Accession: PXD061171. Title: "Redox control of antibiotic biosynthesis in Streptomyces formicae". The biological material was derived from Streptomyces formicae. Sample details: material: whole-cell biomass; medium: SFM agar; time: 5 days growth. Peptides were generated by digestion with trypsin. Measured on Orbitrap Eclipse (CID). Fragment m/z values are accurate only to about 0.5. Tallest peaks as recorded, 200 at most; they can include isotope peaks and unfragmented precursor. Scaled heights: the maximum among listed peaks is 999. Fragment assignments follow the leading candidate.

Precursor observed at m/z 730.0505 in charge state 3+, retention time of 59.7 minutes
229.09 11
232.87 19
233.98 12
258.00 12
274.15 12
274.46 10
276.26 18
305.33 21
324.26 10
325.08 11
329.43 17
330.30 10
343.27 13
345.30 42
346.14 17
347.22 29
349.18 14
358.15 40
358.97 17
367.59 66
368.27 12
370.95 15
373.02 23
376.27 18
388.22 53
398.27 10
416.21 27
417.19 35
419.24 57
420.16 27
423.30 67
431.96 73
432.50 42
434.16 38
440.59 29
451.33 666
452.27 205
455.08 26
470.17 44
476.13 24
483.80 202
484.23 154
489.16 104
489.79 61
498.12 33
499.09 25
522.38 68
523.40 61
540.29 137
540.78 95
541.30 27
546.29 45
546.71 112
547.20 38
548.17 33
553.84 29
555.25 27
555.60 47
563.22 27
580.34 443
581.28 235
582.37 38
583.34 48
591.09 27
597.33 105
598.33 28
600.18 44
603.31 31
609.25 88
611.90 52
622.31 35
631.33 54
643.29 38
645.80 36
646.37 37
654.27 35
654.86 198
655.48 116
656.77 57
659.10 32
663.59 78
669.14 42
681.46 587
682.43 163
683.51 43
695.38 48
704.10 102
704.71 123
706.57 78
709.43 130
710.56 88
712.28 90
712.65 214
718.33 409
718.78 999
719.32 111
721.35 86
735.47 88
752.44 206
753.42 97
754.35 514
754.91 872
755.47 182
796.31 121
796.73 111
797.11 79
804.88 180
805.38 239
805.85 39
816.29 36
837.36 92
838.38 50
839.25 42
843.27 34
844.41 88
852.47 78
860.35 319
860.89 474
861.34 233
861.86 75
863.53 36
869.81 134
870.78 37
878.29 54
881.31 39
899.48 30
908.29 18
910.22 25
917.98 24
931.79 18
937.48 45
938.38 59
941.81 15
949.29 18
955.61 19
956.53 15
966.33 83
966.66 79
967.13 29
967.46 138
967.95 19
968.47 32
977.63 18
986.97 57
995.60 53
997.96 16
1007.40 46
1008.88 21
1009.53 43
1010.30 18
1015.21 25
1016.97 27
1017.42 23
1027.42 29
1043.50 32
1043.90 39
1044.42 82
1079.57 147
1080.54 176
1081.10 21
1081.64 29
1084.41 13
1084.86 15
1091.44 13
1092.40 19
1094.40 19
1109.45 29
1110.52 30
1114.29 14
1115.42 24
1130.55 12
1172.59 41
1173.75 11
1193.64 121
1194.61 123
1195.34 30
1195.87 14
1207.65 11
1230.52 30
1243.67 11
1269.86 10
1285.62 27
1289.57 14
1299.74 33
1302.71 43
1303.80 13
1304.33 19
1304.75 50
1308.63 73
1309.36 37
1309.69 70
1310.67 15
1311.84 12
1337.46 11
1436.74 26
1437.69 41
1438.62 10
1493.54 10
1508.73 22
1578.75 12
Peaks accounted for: b1 (434.16), y1 (451.33), y1 iso1 (452.27), b5++ (483.80), b6++ (540.29), y7++ (555.25), y2 (580.34), b7++ (597.33), y8++ (611.90), b8++ (654.86), y3 (681.46), y3 iso1 (682.43), b3 (709.43), b9++ (718.78), y4-NH3 (735.47), y4 (752.44), y4 iso1 (753.42), b10++ (754.35), b11++ (805.38), b4 (837.36), b4 iso1 (838.38), b12-H2O++ (860.89), b5 (966.33), y6 (995.60), b6 (1079.57), b7 (1193.64), b8 (1308.63), b9 (1436.74)
Proposed peptide: (tmtpro)-EFQQELNDQATEK(tmtpro)
Certainty: 99%
Modifications: a TMTpro tag on the N-terminus and a TMTpro tag on K13 | Precursor error: -0.4 ppm | Bond coverage: 11 of 12 | Precursor neutral mass: 2187.130 Da